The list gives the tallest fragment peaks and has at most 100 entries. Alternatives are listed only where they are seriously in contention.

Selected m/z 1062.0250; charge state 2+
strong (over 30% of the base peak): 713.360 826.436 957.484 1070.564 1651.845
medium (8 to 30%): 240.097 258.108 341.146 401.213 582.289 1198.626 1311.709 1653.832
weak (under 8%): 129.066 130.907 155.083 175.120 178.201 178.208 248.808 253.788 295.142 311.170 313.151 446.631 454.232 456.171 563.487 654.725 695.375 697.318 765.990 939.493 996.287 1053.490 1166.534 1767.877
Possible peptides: {"EQVDPGGELQIMLPSQPER": 0.99}
Chemical formula: C90H147N25O32S
Matched intensity: 86%
Bond coverage: 10 of 18
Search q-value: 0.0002
Protein match: Transient receptor potential cation channel subfamily A member 1 isoform X1 (LOC113508425, A0A7E5X4C3)
Residues: 36-54
Organism: Trichoplusia ni
Annotation: 155.08 is PG internal; 175.12 is y1; 240.10 is b2-H2O; 258.11 is b2; 295.14 is PSQ-H2O internal; 313.15 is PSQ internal; 341.15 is PGGE internal; 401.21 is y3; 454.23 is PGGEL internal; 582.29 is PGGELQ internal; 713.36 is y6; 826.44 is y7; 957.48 is y8; 1053.49 is b10; 1070.56 is y9; 1198.63 is y10; 1311.71 is y11; 1651.85 is y15

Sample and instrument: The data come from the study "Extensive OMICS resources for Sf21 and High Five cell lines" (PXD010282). Organisms in this study: Spodoptera frugiperda and Trichoplusia ni. Experimental condition: strain: High Five; material: cells; extract: tryptic peptides, high pH reversed-phase prefractionated; method: MaxQuant Andromeda peak list, HCD FTMS. Digestion enzyme: trypsin. Peaks come from MaxQuant's processed lists, in which most multiply charged fragments are given as 1+.